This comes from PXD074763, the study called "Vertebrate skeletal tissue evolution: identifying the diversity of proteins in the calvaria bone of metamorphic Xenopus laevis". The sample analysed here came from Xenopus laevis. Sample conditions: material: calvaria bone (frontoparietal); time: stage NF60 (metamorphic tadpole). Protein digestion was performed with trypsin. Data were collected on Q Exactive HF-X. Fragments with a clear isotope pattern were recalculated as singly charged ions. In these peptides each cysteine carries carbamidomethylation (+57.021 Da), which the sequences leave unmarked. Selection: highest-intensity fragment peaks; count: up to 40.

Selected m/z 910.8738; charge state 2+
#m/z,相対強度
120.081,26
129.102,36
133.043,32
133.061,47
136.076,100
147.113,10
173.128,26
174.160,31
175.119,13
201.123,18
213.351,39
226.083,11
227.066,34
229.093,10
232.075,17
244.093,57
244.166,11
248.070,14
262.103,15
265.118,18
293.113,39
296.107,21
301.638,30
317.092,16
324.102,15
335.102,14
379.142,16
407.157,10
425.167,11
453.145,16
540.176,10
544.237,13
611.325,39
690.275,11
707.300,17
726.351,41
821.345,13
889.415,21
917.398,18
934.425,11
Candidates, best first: {"SLDNNYNLQSSCYEN": "99%"}
Modified residues: only the fixed ones; Chemical formula: C74H109N21O31S; Theoretical neutral mass: 1819.7319 Da; Mass error: +0.6 ppm; Bond coverage: 8 of 14; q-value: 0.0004
Explained peaks: 133.04 imm(C(cam)), 133.06 y1, 136.08 imm(Y), 173.13 a2, 201.12 b2, 244.09 y2-H2O, 262.10 y2, 317.09 internal SSC-H2O, 335.10 internal SSC, 407.16 y3-H2O, 425.17 y3, 453.15 internal CYE, 540.18 internal SCYE, 544.24 b5, 690.28 b6-NH3, 707.30 b6, 821.35 b7, 917.40 b8-NH3, 934.43 b8